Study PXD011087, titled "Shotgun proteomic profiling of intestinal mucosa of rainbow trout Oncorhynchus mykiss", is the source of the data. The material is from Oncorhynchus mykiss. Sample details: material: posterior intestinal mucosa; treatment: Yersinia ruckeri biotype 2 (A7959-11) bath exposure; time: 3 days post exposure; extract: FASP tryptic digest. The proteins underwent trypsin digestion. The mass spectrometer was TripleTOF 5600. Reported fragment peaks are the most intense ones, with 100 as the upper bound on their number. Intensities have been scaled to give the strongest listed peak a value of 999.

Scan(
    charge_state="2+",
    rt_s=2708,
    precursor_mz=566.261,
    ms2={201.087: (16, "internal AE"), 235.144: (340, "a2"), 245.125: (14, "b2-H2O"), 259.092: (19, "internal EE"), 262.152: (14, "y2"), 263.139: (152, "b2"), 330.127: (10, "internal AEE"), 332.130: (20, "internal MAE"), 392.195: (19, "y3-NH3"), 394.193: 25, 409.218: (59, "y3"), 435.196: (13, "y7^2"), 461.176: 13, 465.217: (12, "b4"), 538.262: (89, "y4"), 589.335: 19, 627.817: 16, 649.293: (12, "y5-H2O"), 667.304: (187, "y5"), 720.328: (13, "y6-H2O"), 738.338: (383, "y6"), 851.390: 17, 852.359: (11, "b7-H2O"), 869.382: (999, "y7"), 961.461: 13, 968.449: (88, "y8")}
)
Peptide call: YVMAEEFSR 0.99
Elemental formula: C50H74N12O16S
Theoretical neutral mass: 1130.5066 Da
Matched intensity: 96%
Bonds covered: 7 of 8
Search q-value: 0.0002
Protein: Protein disulfide-isomerase (GSONMT00081666001, A0A060W539)
Location: 325-333
Taxon: Oncorhynchus mykiss
Order not shown by the fragments: S8-R9